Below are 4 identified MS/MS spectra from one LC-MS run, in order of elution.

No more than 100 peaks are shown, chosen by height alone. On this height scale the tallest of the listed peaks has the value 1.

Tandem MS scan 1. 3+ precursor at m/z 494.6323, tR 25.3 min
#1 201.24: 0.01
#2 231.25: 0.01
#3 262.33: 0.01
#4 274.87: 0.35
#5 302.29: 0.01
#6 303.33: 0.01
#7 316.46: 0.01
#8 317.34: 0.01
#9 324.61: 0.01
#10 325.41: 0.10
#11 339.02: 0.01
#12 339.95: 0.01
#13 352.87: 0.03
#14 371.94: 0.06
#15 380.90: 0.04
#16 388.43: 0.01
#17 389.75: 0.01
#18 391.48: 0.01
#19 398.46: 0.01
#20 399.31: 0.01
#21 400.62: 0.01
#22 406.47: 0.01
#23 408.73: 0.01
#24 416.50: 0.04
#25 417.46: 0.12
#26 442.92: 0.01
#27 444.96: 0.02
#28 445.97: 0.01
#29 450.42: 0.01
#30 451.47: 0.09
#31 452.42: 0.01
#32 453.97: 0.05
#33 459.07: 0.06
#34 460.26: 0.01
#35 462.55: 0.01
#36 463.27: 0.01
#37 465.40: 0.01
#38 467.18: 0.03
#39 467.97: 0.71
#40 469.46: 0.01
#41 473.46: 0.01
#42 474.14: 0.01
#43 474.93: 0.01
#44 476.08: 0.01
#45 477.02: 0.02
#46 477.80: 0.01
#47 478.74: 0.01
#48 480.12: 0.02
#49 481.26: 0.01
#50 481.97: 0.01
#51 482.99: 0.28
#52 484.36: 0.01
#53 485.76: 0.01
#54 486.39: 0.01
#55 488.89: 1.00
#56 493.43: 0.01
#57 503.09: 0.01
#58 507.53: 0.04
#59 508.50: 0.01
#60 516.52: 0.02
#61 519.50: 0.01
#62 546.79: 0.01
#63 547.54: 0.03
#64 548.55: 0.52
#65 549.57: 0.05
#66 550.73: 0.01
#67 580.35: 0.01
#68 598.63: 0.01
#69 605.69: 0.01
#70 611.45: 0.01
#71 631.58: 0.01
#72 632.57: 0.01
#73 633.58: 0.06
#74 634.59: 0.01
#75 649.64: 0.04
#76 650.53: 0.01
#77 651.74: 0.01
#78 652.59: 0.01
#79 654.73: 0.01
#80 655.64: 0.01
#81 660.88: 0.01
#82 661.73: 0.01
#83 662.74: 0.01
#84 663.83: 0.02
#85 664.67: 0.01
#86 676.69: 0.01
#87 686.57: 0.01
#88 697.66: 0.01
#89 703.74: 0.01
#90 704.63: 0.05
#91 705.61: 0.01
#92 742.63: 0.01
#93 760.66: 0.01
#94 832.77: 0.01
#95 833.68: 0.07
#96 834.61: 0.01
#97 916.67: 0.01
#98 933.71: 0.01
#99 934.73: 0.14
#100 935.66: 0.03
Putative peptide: (+304.21)-TLNAETPK(+304.21) (high)
Calculated monoisotopic mass: 1480.8746 Da | Precursor mass error: +0.3 ppm | Backbone bonds with an ion: 5 of 7 | Taxon: Homo sapiens
Annotated peaks: y2++ 274.87, y3++ 325.41, b4++ 352.87, y4-H2O++ 380.90, y5-H2O++ 416.50, b5++ 417.46, y1 451.47, y1 isotope 452.42, b6-H2O++ 459.07, b6++ 467.97, prec-H2O+++ 488.89, b7-H2O++ 507.53, y2 548.55, y2 isotope 549.57, b3 633.58, b3 isotope 634.59, y3 649.64, y3 isotope 650.53, b4 704.63, b4 isotope 705.61, b5 833.68, b5 isotope 834.61, b6 934.73, b6 isotope 935.66

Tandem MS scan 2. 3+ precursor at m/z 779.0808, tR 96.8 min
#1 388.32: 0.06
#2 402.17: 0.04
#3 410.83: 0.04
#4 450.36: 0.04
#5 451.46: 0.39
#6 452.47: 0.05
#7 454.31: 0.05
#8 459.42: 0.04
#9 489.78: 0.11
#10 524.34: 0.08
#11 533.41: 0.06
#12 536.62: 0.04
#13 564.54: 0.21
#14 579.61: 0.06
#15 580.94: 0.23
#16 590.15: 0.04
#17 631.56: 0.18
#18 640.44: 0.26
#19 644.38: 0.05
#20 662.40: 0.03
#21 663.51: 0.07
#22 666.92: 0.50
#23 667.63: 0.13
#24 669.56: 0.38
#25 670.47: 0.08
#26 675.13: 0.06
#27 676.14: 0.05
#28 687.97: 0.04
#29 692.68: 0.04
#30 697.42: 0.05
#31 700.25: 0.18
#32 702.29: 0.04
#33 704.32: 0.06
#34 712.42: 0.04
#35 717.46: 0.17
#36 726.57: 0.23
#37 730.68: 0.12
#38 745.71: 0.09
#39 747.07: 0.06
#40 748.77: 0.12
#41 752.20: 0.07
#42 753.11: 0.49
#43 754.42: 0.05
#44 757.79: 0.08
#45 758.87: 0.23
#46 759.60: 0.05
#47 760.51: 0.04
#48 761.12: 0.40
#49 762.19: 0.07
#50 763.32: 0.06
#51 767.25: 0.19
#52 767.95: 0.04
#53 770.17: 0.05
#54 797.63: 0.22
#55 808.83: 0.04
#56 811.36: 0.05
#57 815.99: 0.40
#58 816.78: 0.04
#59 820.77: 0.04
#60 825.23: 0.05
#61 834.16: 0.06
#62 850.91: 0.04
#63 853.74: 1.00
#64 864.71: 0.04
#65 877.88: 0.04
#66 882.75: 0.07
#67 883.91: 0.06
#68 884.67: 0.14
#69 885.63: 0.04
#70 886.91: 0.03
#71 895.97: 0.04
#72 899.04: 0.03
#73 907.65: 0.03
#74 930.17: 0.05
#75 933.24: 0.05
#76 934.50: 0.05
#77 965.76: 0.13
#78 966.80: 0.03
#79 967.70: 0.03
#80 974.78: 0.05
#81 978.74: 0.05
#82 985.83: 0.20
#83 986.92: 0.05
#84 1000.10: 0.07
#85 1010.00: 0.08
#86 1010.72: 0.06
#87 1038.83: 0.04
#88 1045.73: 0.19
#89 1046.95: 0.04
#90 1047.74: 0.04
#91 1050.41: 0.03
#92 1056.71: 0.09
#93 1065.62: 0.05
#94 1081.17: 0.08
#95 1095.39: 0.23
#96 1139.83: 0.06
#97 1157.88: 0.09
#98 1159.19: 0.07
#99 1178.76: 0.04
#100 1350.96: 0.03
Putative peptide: (+304.21)-DENPFASLTATSQPIAAAAR (fairly high)
Calculated monoisotopic mass: 2334.2140 Da | Precursor mass error: +2.8 ppm | Backbone bonds with an ion: 15 of 19 | Taxon: Homo sapiens
Annotated peaks: y4 388.32, y5 459.42, y12++ 579.61, b9++ 640.44, b3 663.51, b10-H2O++ 666.92, y7 669.56, y7 isotope 670.47, b11-H2O++ 717.46, b11++ 726.57, b12-H2O++ 761.12, y8 797.63, y9 884.67, y9 isotope 885.63, b5 907.65, b16-H2O++ 965.76, b6 978.74, y10 985.83, y10 isotope 986.92, b17++ 1010.00, b18++ 1045.73, y11 1056.71, b7 1065.62, b19++ 1081.17, y12 1157.88, b8 1178.76, b10 1350.96

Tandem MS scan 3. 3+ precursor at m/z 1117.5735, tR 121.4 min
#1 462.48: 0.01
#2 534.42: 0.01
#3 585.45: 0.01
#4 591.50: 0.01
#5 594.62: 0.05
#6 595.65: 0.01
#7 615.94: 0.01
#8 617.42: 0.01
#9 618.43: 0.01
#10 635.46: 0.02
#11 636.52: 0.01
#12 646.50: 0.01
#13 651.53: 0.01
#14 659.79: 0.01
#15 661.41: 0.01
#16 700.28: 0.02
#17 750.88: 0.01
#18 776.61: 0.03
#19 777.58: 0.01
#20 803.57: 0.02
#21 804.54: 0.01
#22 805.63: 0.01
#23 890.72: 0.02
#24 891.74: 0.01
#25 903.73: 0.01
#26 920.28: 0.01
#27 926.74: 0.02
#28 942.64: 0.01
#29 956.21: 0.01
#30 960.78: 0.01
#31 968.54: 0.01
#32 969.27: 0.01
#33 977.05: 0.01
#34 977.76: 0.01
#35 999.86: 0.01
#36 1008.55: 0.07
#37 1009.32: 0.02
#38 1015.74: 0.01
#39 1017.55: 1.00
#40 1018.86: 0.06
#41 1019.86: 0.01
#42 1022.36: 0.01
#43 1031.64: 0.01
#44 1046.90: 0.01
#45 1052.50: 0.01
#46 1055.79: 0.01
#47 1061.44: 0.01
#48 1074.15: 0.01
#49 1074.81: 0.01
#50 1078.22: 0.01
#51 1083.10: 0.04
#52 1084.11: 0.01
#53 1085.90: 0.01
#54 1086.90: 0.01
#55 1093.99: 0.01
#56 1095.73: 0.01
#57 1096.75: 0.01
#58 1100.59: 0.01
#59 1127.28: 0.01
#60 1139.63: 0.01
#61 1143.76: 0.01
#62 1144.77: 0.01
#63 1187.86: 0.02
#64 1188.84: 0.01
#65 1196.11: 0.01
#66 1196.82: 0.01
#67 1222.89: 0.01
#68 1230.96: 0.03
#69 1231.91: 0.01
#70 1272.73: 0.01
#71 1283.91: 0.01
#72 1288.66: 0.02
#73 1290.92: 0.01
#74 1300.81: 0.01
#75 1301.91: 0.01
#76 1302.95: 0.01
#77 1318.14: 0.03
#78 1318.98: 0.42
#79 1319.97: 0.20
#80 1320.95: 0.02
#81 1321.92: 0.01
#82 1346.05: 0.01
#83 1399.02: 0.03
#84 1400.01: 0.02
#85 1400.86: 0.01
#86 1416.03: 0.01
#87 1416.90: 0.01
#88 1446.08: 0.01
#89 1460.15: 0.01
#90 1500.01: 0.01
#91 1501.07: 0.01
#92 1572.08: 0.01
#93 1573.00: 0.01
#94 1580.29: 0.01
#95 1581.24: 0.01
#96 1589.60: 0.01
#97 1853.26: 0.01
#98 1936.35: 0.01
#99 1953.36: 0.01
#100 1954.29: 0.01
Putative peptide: (+304.21)-ENLDPSNLMPPPNQTPAPDQPFALSTVR (fairly high)
Calculated monoisotopic mass: 3349.6937 Da | Precursor mass error: +1.5 ppm | Backbone bonds with an ion: 5 of 27 | Taxon: Homo sapiens
Annotated peaks: b8++ 594.62, y13++ 700.28, b4 776.61, b4 isotope 777.58, y9 1018.86, y9 isotope 1019.86, b8 1187.86, b8 isotope 1188.84, b9 1318.98, b9 isotope 1319.97, y13 1399.02, y13 isotope 1400.01

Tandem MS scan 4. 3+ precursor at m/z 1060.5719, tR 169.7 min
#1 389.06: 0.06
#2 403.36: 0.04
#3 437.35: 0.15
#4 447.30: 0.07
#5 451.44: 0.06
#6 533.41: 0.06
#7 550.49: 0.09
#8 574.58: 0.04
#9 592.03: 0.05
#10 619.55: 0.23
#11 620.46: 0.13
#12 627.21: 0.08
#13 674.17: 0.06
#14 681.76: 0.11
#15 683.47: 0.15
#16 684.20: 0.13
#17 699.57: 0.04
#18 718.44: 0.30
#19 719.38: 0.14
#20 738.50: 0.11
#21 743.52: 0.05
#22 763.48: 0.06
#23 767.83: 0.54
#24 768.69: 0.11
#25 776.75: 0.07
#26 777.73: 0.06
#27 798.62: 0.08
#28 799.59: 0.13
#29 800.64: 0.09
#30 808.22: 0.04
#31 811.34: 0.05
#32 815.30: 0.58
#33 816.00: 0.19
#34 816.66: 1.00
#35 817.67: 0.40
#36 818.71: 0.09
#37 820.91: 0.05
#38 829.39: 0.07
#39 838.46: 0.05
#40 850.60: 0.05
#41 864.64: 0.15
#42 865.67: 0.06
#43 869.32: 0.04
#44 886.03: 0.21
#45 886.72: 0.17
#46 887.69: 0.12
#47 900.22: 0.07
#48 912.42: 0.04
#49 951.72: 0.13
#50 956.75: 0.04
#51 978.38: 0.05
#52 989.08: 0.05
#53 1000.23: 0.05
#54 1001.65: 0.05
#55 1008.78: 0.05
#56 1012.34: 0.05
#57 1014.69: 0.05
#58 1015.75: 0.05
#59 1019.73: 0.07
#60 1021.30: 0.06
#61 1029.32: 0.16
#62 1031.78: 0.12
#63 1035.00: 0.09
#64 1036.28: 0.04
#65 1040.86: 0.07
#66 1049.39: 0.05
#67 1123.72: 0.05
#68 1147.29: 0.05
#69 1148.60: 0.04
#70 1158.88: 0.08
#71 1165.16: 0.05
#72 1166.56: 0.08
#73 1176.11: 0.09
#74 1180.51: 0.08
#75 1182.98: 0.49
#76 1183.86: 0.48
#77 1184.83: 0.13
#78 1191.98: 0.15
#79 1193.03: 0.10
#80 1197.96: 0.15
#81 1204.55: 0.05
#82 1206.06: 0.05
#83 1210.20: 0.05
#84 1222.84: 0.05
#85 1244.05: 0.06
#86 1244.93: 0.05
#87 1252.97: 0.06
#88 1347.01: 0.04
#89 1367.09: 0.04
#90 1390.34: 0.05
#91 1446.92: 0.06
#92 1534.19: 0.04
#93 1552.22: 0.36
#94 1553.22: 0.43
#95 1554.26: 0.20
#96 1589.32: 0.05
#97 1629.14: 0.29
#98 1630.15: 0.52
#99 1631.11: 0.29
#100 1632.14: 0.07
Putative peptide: (+304.21)-DLPSVPPLELSVPADYPAQSPLWIDR (fairly high)
Calculated monoisotopic mass: 3178.6875 Da | Precursor mass error: +2.0 ppm | Backbone bonds with an ion: 10 of 25 | Taxon: Homo sapiens
Annotated peaks: y3 403.36, b2 533.41, b9++ 627.21, b4-H2O 699.57, b5-H2O 798.62, y6 799.59, y6 isotope 800.64, y14++ 815.30, b5 816.66, b5 isotope 817.67, y15++ 864.64, y7 886.72, y8 1014.69, y18++ 1029.32, y10 or y21++ 1182.98, b9 1252.97, b12-H2O 1534.19, b12 1552.22, b12 isotope 1553.22, y14 1629.14

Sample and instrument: The biological source of the sample is Homo sapiens. Human cancer cells treated with alkynylated stereoprobes; labelled proteins enriched and analysed by multiplexed chemoproteomic LC-MS/MS on Orbitrap Fusion/Eclipse. The digestion used trypsin. Precursor fragmentation: CID. Fragment masses are of low resolution, good to about 0.5 m/z.